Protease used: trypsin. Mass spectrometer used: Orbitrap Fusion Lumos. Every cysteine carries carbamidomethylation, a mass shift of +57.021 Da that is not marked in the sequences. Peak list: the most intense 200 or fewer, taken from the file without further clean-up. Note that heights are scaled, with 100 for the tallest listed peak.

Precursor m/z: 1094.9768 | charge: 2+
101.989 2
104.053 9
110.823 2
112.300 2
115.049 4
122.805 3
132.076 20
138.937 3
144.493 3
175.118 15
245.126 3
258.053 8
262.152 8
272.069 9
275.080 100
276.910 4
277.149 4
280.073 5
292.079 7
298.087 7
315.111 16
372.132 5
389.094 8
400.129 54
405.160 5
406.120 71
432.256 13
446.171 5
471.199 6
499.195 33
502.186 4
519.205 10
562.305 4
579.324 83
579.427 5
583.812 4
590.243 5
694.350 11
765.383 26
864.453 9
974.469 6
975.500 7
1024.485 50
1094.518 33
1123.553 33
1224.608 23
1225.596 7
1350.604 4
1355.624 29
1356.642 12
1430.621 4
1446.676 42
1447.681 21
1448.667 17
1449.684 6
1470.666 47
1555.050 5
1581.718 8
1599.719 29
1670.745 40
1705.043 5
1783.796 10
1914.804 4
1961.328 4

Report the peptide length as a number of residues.
Peptide length = 19 residues.

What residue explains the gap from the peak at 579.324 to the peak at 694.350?
Peak-to-peak difference 115.026; matches aspartate (D), residue mass 115.027.

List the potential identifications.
{"NCMLAEDMTVCVADFGLSR": "almost certain, 99%"}

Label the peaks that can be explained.
104.053 is Imm-M, 175.118 is y1, 245.126 is y2-17, 258.053 is b2-17, 262.152 is y2, 275.080 is b2, 292.079 is internal-CM, 389.094 is b3-17, 405.160 is internal-CML, 406.120 is b3, 432.256 is y4, 446.171 is internal-CVAD, 519.205 is b4, 579.324 is y5, 590.243 is b5, 694.350 is y6, 765.383 is y7, 864.453 is y8, 1024.485 is y9, 1123.553 is y10, 1224.608 is y11, 1470.666 is y13, 1599.719 is y14, 1670.745 is y15

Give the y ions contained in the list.
y1, y2, y4, y5, y6, y7, y8, y9, y10, y11, y13, y14 and y15.